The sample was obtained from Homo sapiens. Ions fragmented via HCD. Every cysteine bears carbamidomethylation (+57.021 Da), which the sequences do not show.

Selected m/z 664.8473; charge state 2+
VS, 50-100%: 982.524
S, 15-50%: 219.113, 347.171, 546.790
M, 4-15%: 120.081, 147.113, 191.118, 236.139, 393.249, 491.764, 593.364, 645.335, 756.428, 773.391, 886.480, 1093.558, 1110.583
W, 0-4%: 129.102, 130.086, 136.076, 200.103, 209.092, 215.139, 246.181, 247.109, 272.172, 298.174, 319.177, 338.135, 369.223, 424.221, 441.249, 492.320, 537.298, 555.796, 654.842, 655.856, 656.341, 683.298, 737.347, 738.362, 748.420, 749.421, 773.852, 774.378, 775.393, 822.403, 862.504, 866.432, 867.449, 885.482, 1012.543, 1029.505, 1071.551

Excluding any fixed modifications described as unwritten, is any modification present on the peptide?
The answer is no.

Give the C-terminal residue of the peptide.
K, lysine.

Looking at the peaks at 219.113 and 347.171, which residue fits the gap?
A difference of 128.058 is observed; it matches glutamine (Q), residue mass 128.059.

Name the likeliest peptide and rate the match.
- FAQPEYTVFVK (99%)

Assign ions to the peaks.
Imm-F: 120.081
y(1)-H2O+: 129.102
y(1)-NH3+: 130.086
Imm-Y: 136.076
y(1)+: 147.113
a(2)+: 191.118
internal AQ: 200.103
b(2)+: 219.113
y(2)+: 246.181
a(3)+: 319.177
b(3)+: 347.171
y(3)+: 393.249
y(8)++: 491.764
y(4)+: 492.320
y(9)-H2O++: 546.790
y(9)++: 555.796
y(5)+: 593.364
p-NH3++: 656.341
internal PEYTVF: 737.347
y(6)+: 756.428
y(8)+: 982.524
y(9)-NH3+: 1093.558
y(9)+: 1110.583